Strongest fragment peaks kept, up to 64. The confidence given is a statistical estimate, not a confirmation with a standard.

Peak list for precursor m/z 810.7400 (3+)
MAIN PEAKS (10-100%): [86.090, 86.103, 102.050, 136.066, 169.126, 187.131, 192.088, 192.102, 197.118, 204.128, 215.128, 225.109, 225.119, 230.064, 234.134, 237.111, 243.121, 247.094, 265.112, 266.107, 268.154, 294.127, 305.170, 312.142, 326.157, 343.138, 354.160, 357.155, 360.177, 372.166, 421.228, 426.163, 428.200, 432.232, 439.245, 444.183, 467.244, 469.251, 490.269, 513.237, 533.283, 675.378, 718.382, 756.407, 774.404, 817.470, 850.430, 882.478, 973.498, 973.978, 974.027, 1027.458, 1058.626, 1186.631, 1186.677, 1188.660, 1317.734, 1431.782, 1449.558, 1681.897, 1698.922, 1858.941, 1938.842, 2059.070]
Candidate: EIELSC(cam)PVANMGAQLVK(cam)EVASK
Probability correct: 20%
Could also be: EIELSC(cam)PVANMGAQLVKE(cam)VASK - 15%; none of these - 65%
The doubt is over which residue is modified.
Observed mass: 2429.198 Da
Fragment matches (first sequence): y16 at 1698.92, y17 at 1858.94, y11 at 1186.68, y18++ at 973.50, b3-H2O at 354.16, y7 at 817.47, y13 at 1431.78, y19 at 2059.07, y12 at 1317.73, y9 at 1058.63, b4-H2O at 467.24, b2-H2O at 225.12, int(C(cam)PVA) at 428.20, y16-NH3 at 1681.90, y5 at 533.28

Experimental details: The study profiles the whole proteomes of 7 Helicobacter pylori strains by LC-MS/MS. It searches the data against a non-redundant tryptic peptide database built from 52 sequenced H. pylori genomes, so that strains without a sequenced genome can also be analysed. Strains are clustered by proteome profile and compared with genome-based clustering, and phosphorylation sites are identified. Sample details: organism: Helicobacter pylori. The proteins had been digested by trypsin.